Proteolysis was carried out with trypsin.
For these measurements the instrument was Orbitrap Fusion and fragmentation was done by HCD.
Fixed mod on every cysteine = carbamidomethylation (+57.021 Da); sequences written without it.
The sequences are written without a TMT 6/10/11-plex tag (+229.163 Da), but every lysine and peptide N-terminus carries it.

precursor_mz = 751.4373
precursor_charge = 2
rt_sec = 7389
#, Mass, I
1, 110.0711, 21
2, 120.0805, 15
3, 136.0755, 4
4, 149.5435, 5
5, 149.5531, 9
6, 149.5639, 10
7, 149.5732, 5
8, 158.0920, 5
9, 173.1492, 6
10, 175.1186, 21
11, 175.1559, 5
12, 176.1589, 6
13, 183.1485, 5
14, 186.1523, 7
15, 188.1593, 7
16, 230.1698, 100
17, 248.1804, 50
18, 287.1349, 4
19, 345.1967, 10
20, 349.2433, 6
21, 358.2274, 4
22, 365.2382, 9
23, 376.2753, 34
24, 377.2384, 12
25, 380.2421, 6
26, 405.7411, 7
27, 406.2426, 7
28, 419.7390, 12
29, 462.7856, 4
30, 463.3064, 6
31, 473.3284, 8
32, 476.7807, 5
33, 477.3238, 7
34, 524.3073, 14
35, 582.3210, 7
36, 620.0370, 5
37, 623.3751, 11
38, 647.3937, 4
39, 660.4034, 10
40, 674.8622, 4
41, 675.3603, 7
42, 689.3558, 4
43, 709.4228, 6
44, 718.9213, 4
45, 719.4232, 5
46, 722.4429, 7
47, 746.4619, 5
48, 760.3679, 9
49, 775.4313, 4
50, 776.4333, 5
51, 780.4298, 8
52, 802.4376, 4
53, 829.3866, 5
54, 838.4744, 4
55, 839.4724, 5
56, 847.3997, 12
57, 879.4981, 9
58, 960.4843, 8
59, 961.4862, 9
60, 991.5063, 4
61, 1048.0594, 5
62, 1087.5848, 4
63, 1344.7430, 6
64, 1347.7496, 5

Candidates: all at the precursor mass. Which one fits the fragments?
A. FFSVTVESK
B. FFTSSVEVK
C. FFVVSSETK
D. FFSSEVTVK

Answer: C
Matched b and y fragment ions: 4 for A, 3 for B, 8 for C and 3 for D.

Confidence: secure, 99%
Fragment assignments: 120.0805 (imm(F)); 230.1698 (whole tag); 349.2433 (a1); 376.2753 (y1); 377.2384 (b1); 477.3238 (y2); 524.3073 (b2); 623.3751 (b3); 722.4429 (b4); 780.4298 (y5); 879.4981 (y6)
Probably co-isolated: QAESDSLVVTSEDGITTIR, charge 3, m/z 750.73; its peaks: 175.1186 (y1); 660.4034 (y6); 760.3679 (b5); 775.4313 (y7); 847.3997 (b6); 960.4843 (b7); 991.5063 (y9)